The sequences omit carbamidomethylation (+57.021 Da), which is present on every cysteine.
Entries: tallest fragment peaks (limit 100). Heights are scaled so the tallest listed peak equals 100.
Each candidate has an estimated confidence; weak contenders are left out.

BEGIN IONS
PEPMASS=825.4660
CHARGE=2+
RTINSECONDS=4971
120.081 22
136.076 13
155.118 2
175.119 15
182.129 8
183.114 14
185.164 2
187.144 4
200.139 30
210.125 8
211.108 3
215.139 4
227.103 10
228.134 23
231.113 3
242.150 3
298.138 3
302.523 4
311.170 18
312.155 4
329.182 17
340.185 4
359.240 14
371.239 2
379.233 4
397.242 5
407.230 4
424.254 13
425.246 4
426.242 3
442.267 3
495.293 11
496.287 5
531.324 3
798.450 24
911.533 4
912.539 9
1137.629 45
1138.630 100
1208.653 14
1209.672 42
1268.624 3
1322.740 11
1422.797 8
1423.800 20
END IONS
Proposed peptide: QVTIAPELPGGLDAIR, 99%
Mods: none | Formula: C73H124N20O23 | Precursor mass error: +1.6 ppm | Share of listed intensity explained: 47% | Cleavages seen: 8 of 15 | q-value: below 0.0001 | Precursor neutral mass: 1648.917 Da | Order not shown by the fragments: Q1-V2, P6-E7, P9-D13, A14-I15
Labelled peaks: 175.12 -> y(1), 359.24 -> y(3), 798.45 -> y(8), 911.53 -> y(9), 1137.63 -> y(11), 1422.80 -> y(14), 228.13 -> b(2), 329.18 -> b(3), 442.27 -> b(4), 210.13 -> b(2)-H2O, 211.11 -> b(2)-NH3, 311.17 -> b(3)-H2O, 312.16 -> b(3)-NH3, 424.25 -> b(4)-H2O, 495.29 -> b(5)-H2O, 200.14 -> a(2), 187.14 -> internal-TI-CO, 215.14 -> internal-TI, 227.10 -> internal-PE, 298.14 -> internal-APE, 340.19 -> internal-PEL

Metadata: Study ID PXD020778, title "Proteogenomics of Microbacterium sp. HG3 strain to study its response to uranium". Sampled organism(s): Microbacterium sp. Conditions of this sample: strain: HG3. The protease used was trypsin. Instrument: Q Exactive HF.